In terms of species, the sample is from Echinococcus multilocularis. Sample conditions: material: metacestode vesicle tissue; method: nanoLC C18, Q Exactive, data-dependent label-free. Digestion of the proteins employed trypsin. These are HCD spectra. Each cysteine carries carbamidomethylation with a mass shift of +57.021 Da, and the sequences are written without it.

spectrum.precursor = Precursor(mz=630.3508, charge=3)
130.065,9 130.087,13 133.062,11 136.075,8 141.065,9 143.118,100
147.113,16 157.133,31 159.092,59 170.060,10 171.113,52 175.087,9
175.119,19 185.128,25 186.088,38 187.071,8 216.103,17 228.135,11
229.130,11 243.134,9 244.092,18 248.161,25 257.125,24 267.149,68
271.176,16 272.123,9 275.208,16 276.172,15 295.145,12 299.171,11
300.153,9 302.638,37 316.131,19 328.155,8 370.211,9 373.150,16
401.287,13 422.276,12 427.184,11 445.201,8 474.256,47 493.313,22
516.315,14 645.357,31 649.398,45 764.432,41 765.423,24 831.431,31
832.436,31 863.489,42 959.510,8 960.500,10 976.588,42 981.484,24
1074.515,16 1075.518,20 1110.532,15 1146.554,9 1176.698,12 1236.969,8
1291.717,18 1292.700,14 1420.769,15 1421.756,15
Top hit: VAGGALEDSLLVDGVAFKK [very high]
Modified residues: none
Formula: C85H141N21O27
Calculated monoisotopic mass: 1888.0306 Da
Error: -0.0 ppm
Matched intensity: 41%
Taxon: Echinococcus multilocularis
Neutral mass: 1888.031 Da
Fragment assignments: 143.118 a2, 267.149 b4-H2O, 171.113 b2, 649.398 y6, 976.588 y9, 764.432 y7, 186.088 internal AGG, 257.125 internal AGGA, 493.313 y4, 1291.717 y12, 275.208 y2, 147.113 y1, 1420.769 y13, 130.087 y1-NH3, 1176.698 y11, 422.276 y3, 228.135 b3, 299.171 internal GGAL, 272.123 internal VDG